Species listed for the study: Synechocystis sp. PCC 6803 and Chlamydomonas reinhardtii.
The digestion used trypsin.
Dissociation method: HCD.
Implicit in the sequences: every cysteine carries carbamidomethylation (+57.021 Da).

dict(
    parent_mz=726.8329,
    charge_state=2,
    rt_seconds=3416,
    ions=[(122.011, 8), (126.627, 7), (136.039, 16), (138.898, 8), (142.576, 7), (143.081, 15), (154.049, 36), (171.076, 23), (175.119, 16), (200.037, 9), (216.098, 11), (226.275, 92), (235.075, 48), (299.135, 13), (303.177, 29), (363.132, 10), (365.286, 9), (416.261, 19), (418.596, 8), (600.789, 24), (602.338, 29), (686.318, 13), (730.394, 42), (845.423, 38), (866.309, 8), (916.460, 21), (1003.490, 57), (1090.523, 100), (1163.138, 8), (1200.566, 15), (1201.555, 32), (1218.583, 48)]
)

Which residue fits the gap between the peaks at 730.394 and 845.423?
The gap comes to 115.029. The residue that fits is aspartate (D), residue mass 115.027.

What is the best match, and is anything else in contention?
1. SM(ox)QSSADQWLQR (99%)

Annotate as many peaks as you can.
- 171.076: b2-CH4SO
- 175.119: y1
- 216.098: internal QS
- 235.075: b2
- 299.135: b3-CH4SO
- 303.177: y2
- 363.132: b3
- 416.261: y3
- 600.789: y10-H2O++
- 602.338: y4
- 730.394: y5
- 845.423: y6
- 916.460: y7
- 1003.490: y8
- 1090.523: y9
- 1200.566: y10-H2O
- 1201.555: y10-NH3
- 1218.583: y10

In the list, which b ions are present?
b2 and b3.

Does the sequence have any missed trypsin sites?
Zero.